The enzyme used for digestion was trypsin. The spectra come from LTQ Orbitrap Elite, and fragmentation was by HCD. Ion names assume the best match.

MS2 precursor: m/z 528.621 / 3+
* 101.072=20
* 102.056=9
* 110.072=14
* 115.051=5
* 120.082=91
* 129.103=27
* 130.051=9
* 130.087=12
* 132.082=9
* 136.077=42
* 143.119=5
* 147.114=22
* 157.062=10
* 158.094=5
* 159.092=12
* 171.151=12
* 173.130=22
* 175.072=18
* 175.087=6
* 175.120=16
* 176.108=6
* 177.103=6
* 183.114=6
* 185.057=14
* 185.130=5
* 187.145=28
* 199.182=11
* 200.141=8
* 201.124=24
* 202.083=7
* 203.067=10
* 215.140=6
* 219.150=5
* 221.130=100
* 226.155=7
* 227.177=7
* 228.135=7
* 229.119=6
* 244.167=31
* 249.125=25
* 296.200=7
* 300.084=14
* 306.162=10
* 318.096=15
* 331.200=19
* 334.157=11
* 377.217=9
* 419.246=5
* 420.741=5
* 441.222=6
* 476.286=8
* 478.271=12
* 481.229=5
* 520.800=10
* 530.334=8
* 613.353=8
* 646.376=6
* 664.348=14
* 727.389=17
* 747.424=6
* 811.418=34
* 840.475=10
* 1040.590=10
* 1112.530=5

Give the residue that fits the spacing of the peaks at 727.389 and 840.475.
That is a gap of 113.086, so it matches leucine or isoleucine (L/I) (residue mass 113.084).

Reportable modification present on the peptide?
No reportable modification.

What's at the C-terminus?
Arginine [R].

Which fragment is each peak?
175.120 y1+, 377.217 y3+, 476.286 y4+, 727.389 y6+, 840.475 y7+, 420.741 y7++, 1040.590 y9+, 520.800 y9++, 203.067 b2+, 318.096 b3+, 158.094 y1-NH3+, 185.057 b2-H2O+, 300.084 b3-H2O+, 175.072 a2+, 110.072 imm(H)

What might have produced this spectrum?
DSDLISLLNHVTTR
Probability: 99%

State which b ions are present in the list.
b2 and b3.

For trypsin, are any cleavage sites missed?
Zero.